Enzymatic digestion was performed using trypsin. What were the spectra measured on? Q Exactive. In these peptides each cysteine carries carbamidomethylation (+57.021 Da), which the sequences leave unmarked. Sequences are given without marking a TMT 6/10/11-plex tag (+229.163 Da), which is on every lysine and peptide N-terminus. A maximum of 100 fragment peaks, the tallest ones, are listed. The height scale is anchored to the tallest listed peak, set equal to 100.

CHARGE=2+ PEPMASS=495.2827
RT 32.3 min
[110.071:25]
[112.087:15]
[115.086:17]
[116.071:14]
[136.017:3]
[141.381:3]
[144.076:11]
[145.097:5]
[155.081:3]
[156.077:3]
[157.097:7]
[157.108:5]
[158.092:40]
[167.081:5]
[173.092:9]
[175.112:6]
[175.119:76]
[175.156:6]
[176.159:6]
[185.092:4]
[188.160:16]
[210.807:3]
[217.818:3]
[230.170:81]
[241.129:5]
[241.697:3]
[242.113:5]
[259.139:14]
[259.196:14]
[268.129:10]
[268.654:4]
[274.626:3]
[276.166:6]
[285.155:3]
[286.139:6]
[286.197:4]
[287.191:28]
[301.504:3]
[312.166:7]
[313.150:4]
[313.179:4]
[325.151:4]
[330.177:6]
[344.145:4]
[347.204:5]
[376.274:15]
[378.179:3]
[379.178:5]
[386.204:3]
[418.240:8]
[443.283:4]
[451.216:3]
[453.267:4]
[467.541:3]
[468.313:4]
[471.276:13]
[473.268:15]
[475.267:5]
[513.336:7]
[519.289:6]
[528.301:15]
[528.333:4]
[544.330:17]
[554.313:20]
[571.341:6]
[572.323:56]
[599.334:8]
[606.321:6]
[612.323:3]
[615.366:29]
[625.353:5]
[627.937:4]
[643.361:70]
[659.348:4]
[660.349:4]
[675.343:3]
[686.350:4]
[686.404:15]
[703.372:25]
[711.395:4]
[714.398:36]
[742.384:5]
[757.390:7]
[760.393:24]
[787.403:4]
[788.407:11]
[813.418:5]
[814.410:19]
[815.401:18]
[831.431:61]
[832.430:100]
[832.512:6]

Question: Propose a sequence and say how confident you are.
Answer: GPSTAATR
Confidence: 99%

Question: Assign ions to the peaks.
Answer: y1 at 175.119 | y2 at 276.166 | y3 at 347.204 | y4 at 418.240 | y5 at 519.289 | y6 at 606.321 | y7 at 703.372 | b1 at 287.191 | b3 at 471.276 | b4 at 572.323 | b5 at 643.361 | b6 at 714.398 | y1-H2O at 157.108 | y1-NH3 at 158.092 | y2-NH3 at 259.139 | y3-NH3 at 330.177 | y7-NH3 at 686.350 | b3-H2O at 453.267 | b4-H2O at 554.313 | b5-H2O at 625.353 | a1 at 259.196 | a3 at 443.283 | a4 at 544.330 | a5 at 615.366 | a6 at 686.404 | internal PST-H2O at 268.129 | internal PST at 286.139 | imm. R-NH3 at 112.087 | whole tag at 230.170

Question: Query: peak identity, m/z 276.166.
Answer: mz=276.166; ion=y2; description=the last 2 residues (TR), charge 1+